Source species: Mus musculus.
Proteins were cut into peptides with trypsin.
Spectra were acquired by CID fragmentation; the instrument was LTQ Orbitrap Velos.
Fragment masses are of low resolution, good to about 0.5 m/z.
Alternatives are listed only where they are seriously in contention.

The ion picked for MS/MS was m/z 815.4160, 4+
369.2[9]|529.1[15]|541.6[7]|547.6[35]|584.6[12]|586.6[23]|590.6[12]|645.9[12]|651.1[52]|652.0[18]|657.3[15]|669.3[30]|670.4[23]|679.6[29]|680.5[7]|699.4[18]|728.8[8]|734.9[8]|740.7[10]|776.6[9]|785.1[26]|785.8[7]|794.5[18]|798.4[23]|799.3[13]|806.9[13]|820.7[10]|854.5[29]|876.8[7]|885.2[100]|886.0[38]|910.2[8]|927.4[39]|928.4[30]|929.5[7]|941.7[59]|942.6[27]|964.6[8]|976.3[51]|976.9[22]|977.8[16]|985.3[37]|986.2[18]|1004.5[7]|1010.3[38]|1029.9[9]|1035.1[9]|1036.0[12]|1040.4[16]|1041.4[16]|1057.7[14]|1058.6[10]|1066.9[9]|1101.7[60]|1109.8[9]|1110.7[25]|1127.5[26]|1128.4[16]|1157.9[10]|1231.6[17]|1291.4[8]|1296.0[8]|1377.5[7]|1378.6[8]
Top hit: [+229.1629]-VIAADK[+229.1629]DEGPNAELSYSIEEGNEHGR (very high)
PTMs: a TMT 6/10/11-plex tag on the N-terminus and a TMT 6/10/11-plex tag on K6; Chemical formula: C133[13C]8H222N36[15N]2O50; Calculated monoisotopic mass: 3257.6206 Da; Error: +4.4 ppm; Intensity explained: 51%; Bond coverage: 17 of 25; Source protein: FAT atypical cadherin 1 (Fat1, A0A1L1SQU7); Location: 1276-1301; Taxon: Mus musculus; Order not shown by the fragments: V1-A4, P10-N11, G21-E23, H24-R26
Identified fragments: 369.2 (y3), 529.1 (b6²⁺), 584.6 (b4), 586.6 (b7²⁺), 645.9 (y11²⁺), 651.1 (b8²⁺), 669.3 (y6), 679.6 (b9²⁺), 699.4 (b5), 785.1 (b11²⁺), 798.4 (y7), 799.3 (y7 13C), 820.7 (b12²⁺), 885.2 (b13²⁺), 927.4 (y8), 941.7 (b14²⁺), 976.3 (b15-H2O²⁺), 985.3 (b15²⁺), 1040.4 (y9), 1057.7 (b16-H2O²⁺), 1066.9 (b16²⁺), 1127.5 (y10), 1128.4 (y10 13C), 1296.0 (b20²⁺), 1377.5 (y12)